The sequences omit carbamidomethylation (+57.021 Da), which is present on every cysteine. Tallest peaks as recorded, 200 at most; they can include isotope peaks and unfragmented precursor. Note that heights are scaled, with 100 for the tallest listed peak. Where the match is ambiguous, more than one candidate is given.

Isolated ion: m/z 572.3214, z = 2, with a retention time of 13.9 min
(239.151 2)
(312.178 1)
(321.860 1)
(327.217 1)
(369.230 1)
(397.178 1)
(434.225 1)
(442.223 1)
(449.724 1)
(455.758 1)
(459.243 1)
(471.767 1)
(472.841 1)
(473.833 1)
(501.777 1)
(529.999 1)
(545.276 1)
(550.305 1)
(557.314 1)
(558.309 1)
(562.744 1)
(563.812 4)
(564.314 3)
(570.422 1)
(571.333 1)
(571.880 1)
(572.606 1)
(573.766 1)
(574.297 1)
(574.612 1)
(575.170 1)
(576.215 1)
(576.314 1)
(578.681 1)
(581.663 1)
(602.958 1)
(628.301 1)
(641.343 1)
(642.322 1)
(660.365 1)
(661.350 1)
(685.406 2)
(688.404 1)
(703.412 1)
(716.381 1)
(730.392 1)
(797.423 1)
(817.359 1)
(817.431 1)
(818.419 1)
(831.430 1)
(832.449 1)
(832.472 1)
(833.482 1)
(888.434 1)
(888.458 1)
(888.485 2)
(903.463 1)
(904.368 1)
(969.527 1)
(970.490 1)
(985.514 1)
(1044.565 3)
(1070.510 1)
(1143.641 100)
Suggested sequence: VRASATVFHR
Confidence: 90%
Monoisotopic mass: 1142.6309 Da
Mass error: -2.3 ppm
Intensity explained: 82%
Organism: Caulobacter vibrioides
Measured neutral mass: 1142.628 Da
Identified fragments:
| m/z | ion |
|---|---|
| 1143.64 | precursor |
| 563.81 | precursor-NH3^2 |
| 564.31 | precursor-NH3^2 13C |
| 1044.57 | y9 |
| 239.15 | b2-NH3 |
| 685.41 | b7 |
| 888.49 | y8 |
| 442.22 | y3-NH3 |
| 969.53 | b9 |
| 459.24 | y3 |
| 817.43 | y7 |
| 312.18 | y2 |
| 558.31 | y4 |
| 327.22 | b3 |
| 641.34 | y5-H2O |
| 730.39 | y6 |
| 832.47 | b8 |
| 833.48 | b8 13C |

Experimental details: The sample is from Caulobacter vibrioides NA1000. Conditions of this sample: strain: NA1000; medium: PYE. The protease used was trypsin. These spectra were measured on timsTOF Pro.